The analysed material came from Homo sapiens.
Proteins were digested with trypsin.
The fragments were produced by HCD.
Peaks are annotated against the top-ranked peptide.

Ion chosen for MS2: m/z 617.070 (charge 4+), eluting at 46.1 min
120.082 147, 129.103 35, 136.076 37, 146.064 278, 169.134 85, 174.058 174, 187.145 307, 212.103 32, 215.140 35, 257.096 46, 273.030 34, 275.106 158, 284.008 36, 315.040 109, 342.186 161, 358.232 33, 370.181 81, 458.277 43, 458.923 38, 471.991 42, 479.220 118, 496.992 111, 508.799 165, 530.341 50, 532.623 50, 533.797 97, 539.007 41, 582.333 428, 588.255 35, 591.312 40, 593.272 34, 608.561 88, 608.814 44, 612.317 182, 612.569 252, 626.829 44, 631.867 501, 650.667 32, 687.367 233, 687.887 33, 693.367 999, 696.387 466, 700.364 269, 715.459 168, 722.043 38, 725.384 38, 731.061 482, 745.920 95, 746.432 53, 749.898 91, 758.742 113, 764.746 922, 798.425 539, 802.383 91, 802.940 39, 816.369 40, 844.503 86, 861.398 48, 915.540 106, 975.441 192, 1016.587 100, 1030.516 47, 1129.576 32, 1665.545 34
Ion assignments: 530.341 -> y(5); 715.459 -> y(7) +GK; 358.232 -> y(7)++; 844.503 -> y(8) +E; 915.540 -> y(9) +A; 458.277 -> y(9)++; 1016.587 -> y(10) +T; 508.799 -> y(10)++; 582.333 -> y(11)++ +F; 631.867 -> y(12)++ +V; 696.387 -> y(13)++ +E; 745.920 -> y(14)++ +V; 802.940 -> y(15)++ +N; 693.367 -> y(19)+++; 731.061 -> y(20)+++ +I; 764.746 -> y(21)+++ +T; 174.058 -> b(1) +[Acetyl]-M; 275.106 -> b(2) +T; 861.398 -> b(7); 975.441 -> b(8) +N; 129.103 -> y(1)-H2O; 257.096 -> b(2)-H2O; 370.181 -> b(3)-H2O; 479.220 -> b(8)-H2O++; 593.272 -> b(10)-H2O++; 802.383 -> b(14)-H2O++; 146.064 -> a(1); 612.569 -> parent-H2O++++; 187.145 -> int TI-CO; 215.140 -> int TI; 120.082 -> immonium F
Match: [Acetyl]-MTIGRMENVEVFTAEGKGRGLK
Match confidence: confident, 99%
From protein: Histone-lysine N-methyltransferase SMYD1 (SMYD1, Q8NB12)
Residues: 1-22
Species: Homo sapiens
Neutral mass: 2464.251 Da
Residues the ladder does not order: G4-E7, G16-K17, G18-K22